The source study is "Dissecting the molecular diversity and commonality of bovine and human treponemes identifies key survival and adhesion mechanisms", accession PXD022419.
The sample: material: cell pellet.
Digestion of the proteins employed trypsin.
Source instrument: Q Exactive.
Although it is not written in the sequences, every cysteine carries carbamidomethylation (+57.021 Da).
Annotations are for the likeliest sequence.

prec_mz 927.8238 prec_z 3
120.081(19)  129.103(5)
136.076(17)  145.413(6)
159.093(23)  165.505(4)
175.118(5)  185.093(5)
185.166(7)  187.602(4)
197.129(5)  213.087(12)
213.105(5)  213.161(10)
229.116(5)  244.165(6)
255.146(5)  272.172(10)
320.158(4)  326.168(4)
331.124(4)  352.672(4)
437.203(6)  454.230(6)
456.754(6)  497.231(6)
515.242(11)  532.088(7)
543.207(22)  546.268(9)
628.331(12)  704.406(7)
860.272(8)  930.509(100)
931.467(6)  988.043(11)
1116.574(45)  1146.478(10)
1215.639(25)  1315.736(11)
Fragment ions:
175.118 y1+ +R
272.172 y2+ +P
704.406 y6+
930.509 y8+ +PE
1116.574 y9+ +W
1215.639 y10+ +V
515.242 b5+
628.331 b6+ +I
255.146 y2-NH3+
456.754 y8-H2O++
497.231 b5-H2O+
185.093 int(PD-CO)
185.166 int(LV-CO)
213.087 int(PD)
213.161 int(LV)
229.116 int(DL)
320.158 int(TAF)
326.168 int(PDL)
331.124 int(SDQ)
120.081 F immonium
159.093 W immonium
Top hit: LSDQAITDNPDLALVVWPETAFIPR - high, 90%
Formula: C127H197N31O39
Calculated mass: 2780.4385 Da
Mass error: +4.0 ppm
Cleavages seen: 8 of 24
From protein: Apolipoprotein N-acyltransferase (lnt, A0AA87NPG2)
Residues whose order the peaks leave open: L1-A5, T7-V15, P18-E19, T20-I23